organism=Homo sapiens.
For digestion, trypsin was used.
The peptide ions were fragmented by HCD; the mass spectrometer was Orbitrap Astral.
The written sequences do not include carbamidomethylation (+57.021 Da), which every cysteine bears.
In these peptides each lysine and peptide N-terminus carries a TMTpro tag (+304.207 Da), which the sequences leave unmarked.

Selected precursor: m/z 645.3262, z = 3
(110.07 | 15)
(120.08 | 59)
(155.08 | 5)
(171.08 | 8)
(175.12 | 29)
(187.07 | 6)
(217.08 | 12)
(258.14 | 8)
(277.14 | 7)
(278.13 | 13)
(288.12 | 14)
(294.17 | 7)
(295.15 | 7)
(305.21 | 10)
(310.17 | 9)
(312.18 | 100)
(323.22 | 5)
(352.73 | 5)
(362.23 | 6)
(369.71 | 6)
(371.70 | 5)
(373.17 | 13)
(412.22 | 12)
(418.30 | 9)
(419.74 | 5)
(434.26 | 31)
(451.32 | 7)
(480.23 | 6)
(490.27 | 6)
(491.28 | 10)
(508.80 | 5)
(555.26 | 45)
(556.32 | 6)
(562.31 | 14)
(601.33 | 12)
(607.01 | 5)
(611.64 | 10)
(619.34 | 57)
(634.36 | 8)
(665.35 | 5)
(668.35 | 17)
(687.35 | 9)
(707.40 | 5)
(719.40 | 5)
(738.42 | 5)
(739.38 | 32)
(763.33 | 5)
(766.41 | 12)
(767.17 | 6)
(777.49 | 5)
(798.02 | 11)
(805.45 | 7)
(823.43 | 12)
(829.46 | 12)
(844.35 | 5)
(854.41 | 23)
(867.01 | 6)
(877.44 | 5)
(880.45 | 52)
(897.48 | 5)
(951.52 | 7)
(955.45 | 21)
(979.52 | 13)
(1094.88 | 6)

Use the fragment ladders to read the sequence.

At charge 3+, a precursor m/z of 645.3262 gives a neutral mass of 1932.957 Da.

For the y series, read from the C-terminus and start from water plus a proton (19.018):
y1 175.12: +156.10 = R
y2 312.18: +137.06 = H
y 555.26: +243.08 = a mass that would fit D + Q, or E + N
y 668.35: +113.09 = L/I
y 739.38: +71.03 = A
y 854.41: +115.03 = D
y 955.45: +101.04 = T
Gap from the last y ion to MH+: 978.51 = an unresolved gap

The b series is read from the N-terminus and starts from a proton (1.007):
b1 434.26: +433.25 = E with the terminal +304.21
b2 562.31: +128.05 = Q
b3 619.34: +57.03 = G
b4 766.41: +147.07 = F
b5 823.43: +57.02 = G
b6 880.45: +57.02 = G
b7 979.52: +99.07 = V

The steps fix EQGFGGVTDAL[243.08 Da]HR, where a mass stands for residues that they leave open. L is written for L/I.

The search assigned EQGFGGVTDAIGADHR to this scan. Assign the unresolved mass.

243.08: GAD, 243.086 by calculation
Peptide mass: 1932.961 Da (calculated).

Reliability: 99%
Marked peaks:
| m/z | ion |
|---|---|
| 110.07 | imm. H |
| 120.08 | imm. F |
| 175.12 | y1 |
| 187.07 | int. DA |
| 217.08 | int. TD |
| 258.14 | int. GVT |
| 278.13 | y5++ |
| 288.12 | int. TDA |
| 294.17 | y2-H2O |
| 295.15 | y2-NH3 |
| 305.21 | whole tag |
| 312.18 | y2 |
| 373.17 | int. GVTD |
| 434.26 | b1 |
| 480.23 | y4-H2O |
| 555.26 | y5 |
| 562.31 | b2 |
| 601.33 | b3-H2O |
| 619.34 | b3 |
| 668.35 | y6 |
| 739.38 | y7 |
| 766.41 | b4 |
| 823.43 | b5 |
| 854.41 | y8 |
| 880.45 | b6 |
| 951.52 | a7 |
| 955.45 | y9 |
| 979.52 | b7 |